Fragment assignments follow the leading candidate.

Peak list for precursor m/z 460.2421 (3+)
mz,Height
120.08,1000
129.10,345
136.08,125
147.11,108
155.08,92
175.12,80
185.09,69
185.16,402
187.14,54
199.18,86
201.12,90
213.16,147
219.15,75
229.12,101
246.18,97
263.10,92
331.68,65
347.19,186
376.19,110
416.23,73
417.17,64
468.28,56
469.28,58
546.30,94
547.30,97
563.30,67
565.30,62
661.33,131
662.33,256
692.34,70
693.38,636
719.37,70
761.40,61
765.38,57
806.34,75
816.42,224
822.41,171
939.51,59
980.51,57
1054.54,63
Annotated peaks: {"147.11": "y1", "246.18": "y2", "565.30": "y5", "331.68": "y6++", "719.37": "y7", "816.42": "y8", "563.30": "b5", "129.10": "y1-H2O", "416.23": "int GMKV", "417.17": "int PGFD", "120.08": "F immonium"}
Putative IDs:
  FGMKVPGPGFDVK | 0.99
Chemical formula: C65H99N15O16S
Precursor error: -5.1 ppm
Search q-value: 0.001
Protein: Glucose-6-phosphate 1-dehydrogenase (zwf, A0A139KYW3)
Protein positions: 391-403
Species: Bacteroides intestinalis
Neutral mass: 1377.704 Da

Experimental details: The sample was digested using trypsin. The measurements used Orbitrap Exploris 480 as the mass spectrometer and HCD for fragmentation.